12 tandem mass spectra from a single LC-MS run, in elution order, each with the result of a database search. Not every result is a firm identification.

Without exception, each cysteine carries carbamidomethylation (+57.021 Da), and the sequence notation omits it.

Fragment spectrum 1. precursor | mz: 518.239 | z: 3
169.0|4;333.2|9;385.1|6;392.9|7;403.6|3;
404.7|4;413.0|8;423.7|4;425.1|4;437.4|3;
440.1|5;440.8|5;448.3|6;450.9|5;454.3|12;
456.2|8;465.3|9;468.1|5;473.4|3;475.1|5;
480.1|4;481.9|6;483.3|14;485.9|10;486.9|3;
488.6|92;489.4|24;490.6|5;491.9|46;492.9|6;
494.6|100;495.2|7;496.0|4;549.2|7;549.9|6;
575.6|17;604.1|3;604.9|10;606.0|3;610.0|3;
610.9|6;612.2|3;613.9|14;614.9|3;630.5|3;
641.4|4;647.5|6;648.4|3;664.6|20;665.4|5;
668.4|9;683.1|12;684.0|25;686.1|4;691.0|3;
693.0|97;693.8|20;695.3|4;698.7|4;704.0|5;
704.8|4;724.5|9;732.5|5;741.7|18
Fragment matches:
| m/z | ion |
|---|---|
| 333.2 | y(3) |
| 613.9 | y(11)(2+) |
| 664.6 | y(12)(2+) |
| 693.0 | y(13)(2+) |
| 741.7 | y(14)(2+) |
| 494.6 | y(14)(3+) |
| 169.0 | b(2) |
| 456.2 | b(5) |
| 641.4 | b(7) |
| 604.9 | y(11)-18(2+) |
| 684.0 | y(13)-18(2+) |
Top candidate: APGTEGQQHQAN[Deamidated]GEK
Chance of being right: 0.98
Protein's organism: Mus musculus; Order taken from the database: G6-Q7, Q8-N12, G13-K15

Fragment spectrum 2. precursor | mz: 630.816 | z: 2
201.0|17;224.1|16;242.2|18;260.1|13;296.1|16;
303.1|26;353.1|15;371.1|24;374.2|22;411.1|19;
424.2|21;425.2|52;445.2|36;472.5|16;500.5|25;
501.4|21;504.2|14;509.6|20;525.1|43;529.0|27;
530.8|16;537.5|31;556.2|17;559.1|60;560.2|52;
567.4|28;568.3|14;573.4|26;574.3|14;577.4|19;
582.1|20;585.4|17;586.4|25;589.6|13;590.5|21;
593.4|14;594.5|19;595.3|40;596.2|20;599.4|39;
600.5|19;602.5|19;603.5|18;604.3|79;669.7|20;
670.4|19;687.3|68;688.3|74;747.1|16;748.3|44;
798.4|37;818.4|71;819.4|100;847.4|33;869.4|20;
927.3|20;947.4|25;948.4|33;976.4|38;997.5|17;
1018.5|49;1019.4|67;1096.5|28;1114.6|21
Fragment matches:
| m/z | ion |
|---|---|
| 303.1 | y(3) |
| 374.2 | y(4) |
| 445.2 | y(5) |
| 688.3 | y(7) |
| 819.4 | y(8) |
| 948.4 | y(9) |
| 1019.4 | y(10) |
| 242.2 | b(2) |
| 573.4 | b(5) |
| 224.1 | b(2)-18 |
| 296.1 | b(3)-17 |
| 424.2 | b(4)-18 |
| 425.2 | b(4)-17 |
| 556.2 | b(5)-17 |
| 798.4 | b(7)-18 |
| 869.4 | b(8)-18 |
| 997.5 | b(10)-18 |
| 1096.5 | b(11)-18 |
| 1114.6 | b(11) or y(11)-18 |
Top candidate: QLAEMQN[Deamidated]AAGVK
Chance of being right: 0.85
Alternative assignments: QLAEMQ[Deamidated]NAAGVK [0.10]
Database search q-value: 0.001; Order taken from the database: Q1-L2, Q6-N7, G10-K12

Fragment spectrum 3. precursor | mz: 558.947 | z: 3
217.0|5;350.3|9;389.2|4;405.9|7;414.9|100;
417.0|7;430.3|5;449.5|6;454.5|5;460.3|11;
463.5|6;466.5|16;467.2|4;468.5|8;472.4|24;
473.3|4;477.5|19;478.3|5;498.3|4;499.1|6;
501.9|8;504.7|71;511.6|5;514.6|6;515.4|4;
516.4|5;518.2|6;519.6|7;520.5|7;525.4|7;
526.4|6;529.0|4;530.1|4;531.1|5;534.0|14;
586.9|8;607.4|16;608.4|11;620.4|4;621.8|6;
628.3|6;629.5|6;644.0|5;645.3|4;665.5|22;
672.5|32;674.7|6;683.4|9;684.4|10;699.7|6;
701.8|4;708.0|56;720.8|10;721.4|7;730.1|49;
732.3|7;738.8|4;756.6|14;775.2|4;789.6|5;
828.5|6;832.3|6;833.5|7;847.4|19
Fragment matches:
| m/z | ion |
|---|---|
| 430.3 | y(4) |
| 350.3 | y(6)(2+) |
| 828.5 | y(7) |
| 414.9 | y(7)(2+) |
| 586.9 | y(10)(2+) |
| 672.5 | y(12)(2+) |
| 708.0 | y(13)(2+) |
| 756.6 | y(14)(2+) |
| 504.7 | y(14)(3+) |
| 389.2 | b(4) |
| 732.3 | b(7) |
| 847.4 | b(8) |
| 472.4 | y(8)(2+) or y(13)(3+) |
Top candidate: YPAGNNDN[Deamidated]ERLAIAR
Chance of being right: 0.98
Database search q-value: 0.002; Order taken from the database: N6-D7, R10-L11, A12-R15

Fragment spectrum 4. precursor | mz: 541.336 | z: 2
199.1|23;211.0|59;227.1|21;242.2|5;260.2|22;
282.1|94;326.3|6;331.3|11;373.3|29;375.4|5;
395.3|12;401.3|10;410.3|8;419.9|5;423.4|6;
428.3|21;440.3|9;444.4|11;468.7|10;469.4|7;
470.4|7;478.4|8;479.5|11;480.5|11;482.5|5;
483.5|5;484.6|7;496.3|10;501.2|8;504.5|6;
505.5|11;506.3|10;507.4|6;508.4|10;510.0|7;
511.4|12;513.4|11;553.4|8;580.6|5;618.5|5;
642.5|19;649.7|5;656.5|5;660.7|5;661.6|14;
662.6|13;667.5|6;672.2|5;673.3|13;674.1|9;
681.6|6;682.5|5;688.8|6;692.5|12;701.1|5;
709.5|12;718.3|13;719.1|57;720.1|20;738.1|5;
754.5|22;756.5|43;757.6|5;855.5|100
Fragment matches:
| m/z | ion |
|---|---|
| 373.3 | y(3) |
| 642.5 | y(5) |
| 756.5 | y(6) |
| 855.5 | y(7) |
| 428.3 | y(7)(2+) |
| 227.1 | b(2) |
| 326.3 | b(3) |
| 440.3 | b(4) |
| 553.4 | b(5) |
| 709.5 | b(6) |
| 511.4 | y(4)-18 |
| 423.4 | b(4)-17 |
| 692.5 | b(6)-17 |
| 681.6 | a(6) |
| 757.6 | y(6) 13C |
Top candidate: LIVNLK[Formyl]PEK
Chance of being right: 0.90
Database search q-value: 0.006; Order taken from the database: P7-K9

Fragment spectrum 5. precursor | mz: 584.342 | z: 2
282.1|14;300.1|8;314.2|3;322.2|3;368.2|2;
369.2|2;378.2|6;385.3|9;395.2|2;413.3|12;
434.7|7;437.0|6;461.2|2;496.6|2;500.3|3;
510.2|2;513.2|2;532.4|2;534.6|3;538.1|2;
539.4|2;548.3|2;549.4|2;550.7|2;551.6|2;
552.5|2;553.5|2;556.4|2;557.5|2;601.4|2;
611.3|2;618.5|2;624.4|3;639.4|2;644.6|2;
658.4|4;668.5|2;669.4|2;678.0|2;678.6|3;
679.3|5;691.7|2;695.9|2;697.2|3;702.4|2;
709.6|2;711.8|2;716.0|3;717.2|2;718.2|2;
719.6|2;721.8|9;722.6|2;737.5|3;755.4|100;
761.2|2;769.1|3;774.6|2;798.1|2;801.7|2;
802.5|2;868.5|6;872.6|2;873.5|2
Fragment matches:
| m/z | ion |
|---|---|
| 500.3 | y(4) |
| 601.4 | y(5) |
| 658.4 | y(6) |
| 755.4 | y(7) |
| 378.2 | y(7)(2+) |
| 868.5 | y(8) |
| 434.7 | y(8)(2+) |
| 300.1 | b(3) |
| 413.3 | b(4) |
| 668.5 | b(7) |
| 282.1 | b(3)-18 |
| 385.3 | a(4) or y(3)-18 |
Top candidate: VSILPGTPLS[Formyl]R
Chance of being right: 0.80
Alternative assignments: VSILPGT[Formyl]PLSR [0.10]

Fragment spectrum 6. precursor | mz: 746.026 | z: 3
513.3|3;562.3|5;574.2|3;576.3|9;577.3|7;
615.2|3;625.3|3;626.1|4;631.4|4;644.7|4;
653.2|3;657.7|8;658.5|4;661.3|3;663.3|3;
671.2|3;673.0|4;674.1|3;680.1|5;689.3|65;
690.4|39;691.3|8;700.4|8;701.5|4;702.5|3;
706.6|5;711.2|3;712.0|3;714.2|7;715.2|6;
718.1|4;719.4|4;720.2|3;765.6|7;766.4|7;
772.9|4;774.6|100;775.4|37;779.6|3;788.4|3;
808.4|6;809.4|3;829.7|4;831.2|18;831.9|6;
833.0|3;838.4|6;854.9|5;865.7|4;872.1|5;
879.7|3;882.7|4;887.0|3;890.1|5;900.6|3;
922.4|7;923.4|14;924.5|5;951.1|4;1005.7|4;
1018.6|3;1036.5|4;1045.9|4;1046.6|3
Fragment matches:
| m/z | ion |
|---|---|
| 562.3 | y(5) |
| 808.4 | y(7) |
| 923.4 | y(8) |
| 1036.5 | y(9) |
| 774.6 | y(14)(2+) |
| 831.2 | y(15)(2+) |
| 576.3 | b(5) |
| 689.3 | b(6) |
| 657.7 | b(12)(2+) |
| 809.4 | y(7) 13C |
| 924.5 | y(8) 13C |
Top candidate: HDPLLIPGNDQIDN[Deamidated]MDSNVK
Chance of being right: 0.80
Alternative assignments: HDPLLIPGNDQIDNMDSN[Deamidated]VK [0.05]

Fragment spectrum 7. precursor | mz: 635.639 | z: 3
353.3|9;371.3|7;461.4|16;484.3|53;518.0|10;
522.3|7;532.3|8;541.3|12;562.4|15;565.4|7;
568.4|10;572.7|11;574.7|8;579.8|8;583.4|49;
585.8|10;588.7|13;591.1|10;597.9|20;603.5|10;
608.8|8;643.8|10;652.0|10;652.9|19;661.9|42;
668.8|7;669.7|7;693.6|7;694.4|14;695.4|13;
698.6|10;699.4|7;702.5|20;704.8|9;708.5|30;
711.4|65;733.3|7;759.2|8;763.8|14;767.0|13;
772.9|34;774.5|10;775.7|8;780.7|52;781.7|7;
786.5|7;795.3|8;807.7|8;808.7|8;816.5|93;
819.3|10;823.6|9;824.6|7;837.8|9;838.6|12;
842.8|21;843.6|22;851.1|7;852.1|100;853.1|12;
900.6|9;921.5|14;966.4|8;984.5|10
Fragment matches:
| m/z | ion |
|---|---|
| 371.3 | y(3) |
| 484.3 | y(4) |
| 583.4 | y(5) |
| 711.4 | y(6) |
| 921.5 | y(8) |
| 461.4 | y(8)(2+) |
| 518.0 | y(9)(2+) |
| 643.8 | y(11)(2+) |
| 708.5 | y(12)(2+) |
| 772.9 | y(13)(2+) |
| 816.5 | y(14)(2+) |
| 852.1 | y(15)(2+) |
| 984.5 | b(9) |
| 541.3 | b(10)(2+) |
| 597.9 | b(11)(2+) |
| 661.9 | b(12)(2+) |
| 353.3 | y(3)-18 |
| 565.4 | y(5)-18 |
| 694.4 | y(6)-17 |
| 966.4 | b(9)-18 |
| 532.3 | b(10)-18(2+) |
| 652.9 | b(12)-18(2+) |
| 702.5 | b(13)-18(2+) |
Top candidate: N[Deamidated]SASEEDHLPLQVLQSH
Chance of being right: 0.95
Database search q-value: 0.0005; Protein's organism: Mus musculus; Order taken from the database: N1-S2, D7-H8, Q15-H17

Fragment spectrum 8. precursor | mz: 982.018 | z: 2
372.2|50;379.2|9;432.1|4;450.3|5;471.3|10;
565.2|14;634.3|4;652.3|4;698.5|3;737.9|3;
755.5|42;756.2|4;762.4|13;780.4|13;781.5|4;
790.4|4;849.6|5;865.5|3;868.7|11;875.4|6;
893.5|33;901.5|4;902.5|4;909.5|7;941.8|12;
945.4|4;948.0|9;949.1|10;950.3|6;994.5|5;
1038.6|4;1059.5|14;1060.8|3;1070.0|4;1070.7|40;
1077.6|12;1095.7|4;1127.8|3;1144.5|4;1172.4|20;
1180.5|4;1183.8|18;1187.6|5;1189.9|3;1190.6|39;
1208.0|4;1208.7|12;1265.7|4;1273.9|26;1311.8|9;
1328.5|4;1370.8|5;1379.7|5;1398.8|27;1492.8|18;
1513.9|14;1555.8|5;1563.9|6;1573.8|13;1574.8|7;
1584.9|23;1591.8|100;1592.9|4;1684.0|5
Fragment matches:
| m/z | ion |
|---|---|
| 372.2 | y(3) |
| 471.3 | y(4) |
| 698.5 | y(6) |
| 755.5 | y(7) |
| 868.7 | y(8) |
| 1070.7 | y(10) |
| 1183.8 | y(11) |
| 1311.8 | y(12) |
| 1398.8 | y(13) |
| 1513.9 | y(14) |
| 1584.9 | y(15) |
| 1684.0 | y(16) |
| 379.2 | b(3) |
| 450.3 | b(4) |
| 565.2 | b(5) |
| 652.3 | b(6) |
| 780.4 | b(7) |
| 893.5 | b(8) |
| 994.5 | b(9) |
| 1095.7 | b(10) |
| 1208.7 | b(11) |
| 1265.7 | b(12) |
| 1379.7 | b(13) |
| 1492.8 | b(14) |
| 1591.8 | b(15) |
| 634.3 | b(6)-18 |
| 762.4 | b(7)-18 |
| 875.4 | b(8)-18 |
| 1077.6 | b(10)-18 |
| 1190.6 | b(11)-18 |
| 1573.8 | b(15)-18 |
| 865.5 | a(8) |
| 1563.9 | a(15) |
| 781.5 | b(7) 13C |
| 1592.9 | b(15) 13C |
Top candidate: [Formyl]-HNVADSQITTIGNLVPQK
Chance of being right: 0.80

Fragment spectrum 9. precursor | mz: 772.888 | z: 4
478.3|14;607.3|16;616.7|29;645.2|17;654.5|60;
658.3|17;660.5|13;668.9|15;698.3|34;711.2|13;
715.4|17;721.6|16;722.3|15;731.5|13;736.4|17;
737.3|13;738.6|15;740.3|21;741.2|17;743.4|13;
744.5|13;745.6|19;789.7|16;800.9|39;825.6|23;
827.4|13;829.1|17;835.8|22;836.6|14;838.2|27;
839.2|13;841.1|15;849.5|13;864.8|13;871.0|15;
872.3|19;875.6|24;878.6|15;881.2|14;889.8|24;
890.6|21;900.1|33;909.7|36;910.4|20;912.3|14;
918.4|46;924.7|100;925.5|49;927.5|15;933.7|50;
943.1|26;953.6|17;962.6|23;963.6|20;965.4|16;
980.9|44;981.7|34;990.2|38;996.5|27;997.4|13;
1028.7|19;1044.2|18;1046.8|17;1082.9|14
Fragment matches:
| m/z | ion |
|---|---|
| 478.3 | y(4) |
| 607.3 | y(5) |
| 996.5 | y(9) |
| 825.6 | b(16)(2+) |
| 933.7 | b(18)(2+) |
| 990.2 | b(19)(2+) |
| 1046.8 | b(20)(2+) |
| 698.3 | b(20)(3+) |
| 900.1 | b(26)(3+) |
| 924.7 | b(18)-18(2+) |
| 838.2 | y(7) or y(24)(3+) |
| 997.4 | y(9) 13C |
Top candidate: AFNSRPIPSHLTSAVAESILASACESESR isolated at M+1
Chance of being right: 0.90
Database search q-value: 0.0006; Order taken from the database: A1-A16, E17-S18, A21-C24, E27-R29

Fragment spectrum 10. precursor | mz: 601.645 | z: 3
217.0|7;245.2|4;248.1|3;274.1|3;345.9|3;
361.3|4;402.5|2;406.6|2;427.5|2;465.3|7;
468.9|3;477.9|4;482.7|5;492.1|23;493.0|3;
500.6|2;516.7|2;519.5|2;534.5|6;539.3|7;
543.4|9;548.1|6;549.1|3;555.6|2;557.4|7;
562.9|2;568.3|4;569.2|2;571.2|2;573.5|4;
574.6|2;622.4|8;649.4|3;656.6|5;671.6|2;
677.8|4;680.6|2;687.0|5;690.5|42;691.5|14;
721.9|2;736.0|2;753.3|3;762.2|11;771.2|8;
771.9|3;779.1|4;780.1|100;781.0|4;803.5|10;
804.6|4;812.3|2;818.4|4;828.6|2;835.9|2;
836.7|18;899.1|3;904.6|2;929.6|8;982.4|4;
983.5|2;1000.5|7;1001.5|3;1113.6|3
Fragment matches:
| m/z | ion |
|---|---|
| 248.1 | y(2) |
| 361.3 | y(3) |
| 690.5 | y(6) |
| 803.5 | y(7) |
| 904.6 | y(8) |
| 622.4 | y(11)(2+) |
| 687.0 | y(12)(2+) |
| 780.1 | y(13)(2+) |
| 836.7 | y(14)(2+) |
| 245.2 | b(2) |
| 812.3 | b(6) |
| 1000.5 | b(8) |
| 1113.6 | b(9) |
| 721.9 | b(12)(2+) |
| 771.2 | y(13)-18(2+) |
| 982.4 | b(8)-18 |
| 691.5 | y(6) 13C |
| 804.6 | y(7) 13C |
| 1001.5 | b(8) 13C |
Top candidate: MLWEHN[Deamidated]STIVVMLTK
Chance of being right: 0.95
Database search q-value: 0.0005; Order taken from the database: H5-N6, V10-M12, T14-K15

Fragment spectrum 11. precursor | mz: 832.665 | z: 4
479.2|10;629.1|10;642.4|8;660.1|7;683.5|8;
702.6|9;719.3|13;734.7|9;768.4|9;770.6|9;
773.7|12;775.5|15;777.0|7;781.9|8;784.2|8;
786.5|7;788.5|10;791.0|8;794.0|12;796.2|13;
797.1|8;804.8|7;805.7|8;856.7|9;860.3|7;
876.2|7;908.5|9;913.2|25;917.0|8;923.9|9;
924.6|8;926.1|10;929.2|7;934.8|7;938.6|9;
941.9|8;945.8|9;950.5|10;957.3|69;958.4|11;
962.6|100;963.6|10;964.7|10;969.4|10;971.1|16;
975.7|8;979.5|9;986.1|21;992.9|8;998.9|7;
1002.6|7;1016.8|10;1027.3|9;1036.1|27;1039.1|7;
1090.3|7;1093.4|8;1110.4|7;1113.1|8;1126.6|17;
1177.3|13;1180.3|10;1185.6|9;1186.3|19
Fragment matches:
| m/z | ion |
|---|---|
| 860.3 | y(6) |
| 957.3 | y(7) |
| 479.2 | y(7)(2+) |
| 856.7 | b(16)(2+) |
| 913.2 | b(17)(2+) |
| 962.6 | b(18)(2+) |
| 1036.1 | b(19)(2+) |
| 1186.3 | b(22)(2+) |
| 1027.3 | b(19)-18(2+) |
| 1113.1 | b(21)-18(2+) |
| 1177.3 | b(22)-18(2+) |
| 958.4 | y(7) 13C |
Top candidate: RFISVVPSNFIGHLSGLVFN[Deamidated]GQPYM[Oxidation]DQCK
Chance of being right: 0.75
Alternative assignments: RFISVVPSNFIGHLSGLVFNGQ[Deamidated]PYM[Oxidation]DQCK [0.05]

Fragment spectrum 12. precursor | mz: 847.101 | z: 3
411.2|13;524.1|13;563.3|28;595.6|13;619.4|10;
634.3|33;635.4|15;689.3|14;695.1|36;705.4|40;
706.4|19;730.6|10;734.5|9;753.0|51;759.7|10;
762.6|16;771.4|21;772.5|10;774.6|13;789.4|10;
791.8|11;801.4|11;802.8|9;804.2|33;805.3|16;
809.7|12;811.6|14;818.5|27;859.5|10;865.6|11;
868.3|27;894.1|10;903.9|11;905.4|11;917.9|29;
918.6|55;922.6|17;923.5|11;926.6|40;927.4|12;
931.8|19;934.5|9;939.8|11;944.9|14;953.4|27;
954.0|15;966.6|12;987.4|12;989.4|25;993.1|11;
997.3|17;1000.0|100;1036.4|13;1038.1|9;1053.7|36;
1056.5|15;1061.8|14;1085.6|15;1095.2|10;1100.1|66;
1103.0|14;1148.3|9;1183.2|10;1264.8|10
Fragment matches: nothing assigned
Top candidate: unknown

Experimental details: The study's record names Mus musculus and Rattus norvegicus. Recorded for this sample: material: brain membrane fraction; treatment: affinity purification with anti-NRX1-3; method: Orbitrap Elite, CID top10. Proteins were subjected to digestion with trypsin. MS/MS fragmentation: CID. MS2 resolution: low (0.5 m/z tolerance).